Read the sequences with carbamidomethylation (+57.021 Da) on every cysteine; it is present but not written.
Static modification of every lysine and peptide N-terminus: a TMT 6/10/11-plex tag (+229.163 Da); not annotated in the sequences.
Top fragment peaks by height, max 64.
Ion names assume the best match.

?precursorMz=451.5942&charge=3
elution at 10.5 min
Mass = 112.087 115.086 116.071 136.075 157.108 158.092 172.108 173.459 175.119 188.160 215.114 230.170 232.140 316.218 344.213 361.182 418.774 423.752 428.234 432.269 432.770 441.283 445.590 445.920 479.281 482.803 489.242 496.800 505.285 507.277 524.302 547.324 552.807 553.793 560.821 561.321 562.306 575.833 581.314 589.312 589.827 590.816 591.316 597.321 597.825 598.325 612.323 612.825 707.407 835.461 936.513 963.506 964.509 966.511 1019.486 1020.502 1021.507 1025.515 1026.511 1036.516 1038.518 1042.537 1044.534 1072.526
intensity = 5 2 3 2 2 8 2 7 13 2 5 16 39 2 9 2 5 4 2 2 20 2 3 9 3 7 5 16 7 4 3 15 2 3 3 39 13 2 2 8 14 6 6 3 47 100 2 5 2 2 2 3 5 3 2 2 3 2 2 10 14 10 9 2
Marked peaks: 175.119 = y1 +R; 232.140 = y2 +G; 361.182 = y3 +E; 489.242 = y4 +Q; 423.752 = y5(2+) +K; 505.285 = y6(2+) +Y; 344.213 = b1 +N; 507.277 = b2 +Y; 432.770 = b3(2+) +K; 496.800 = b4(2+) +Q; 561.321 = b5(2+) +E; 589.827 = b6(2+) +G; 157.108 = y1-H2O; 158.092 = y1-NH3; 215.114 = y2-NH3; 552.807 = b5-NH3(2+); 581.314 = b6-NH3(2+); 316.218 = a1; 479.281 = a2; 445.590 = p-H2O(3+); 445.920 = p-NH3(3+); 112.087 = imm(R-NH3); 136.075 = imm(Y); 230.170 = intact tag
Match: NYKQEGR
ID confidence: confident
Other contenders: none close
Modifications: only the fixed ones
Formula: C53[13C]8H99N15[15N]2O17
Precursor error: -0.5 ppm
Cleavages seen: 6 of 6
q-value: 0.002
Protein: Semenogelin-2 (SEMG2, Q02383)
Residues: 108-114
Organism: Homo sapiens
Observed mass: 1351.761 Da
Residues the ladder does not order: none

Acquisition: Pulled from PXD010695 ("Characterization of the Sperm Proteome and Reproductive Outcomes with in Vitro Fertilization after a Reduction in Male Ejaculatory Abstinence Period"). Species: Homo sapiens. Experimental condition: material: sperm from semen; clinical group: normal. enzyme=trypsin. The measurements used Orbitrap Fusion as the mass spectrometer and HCD for fragmentation.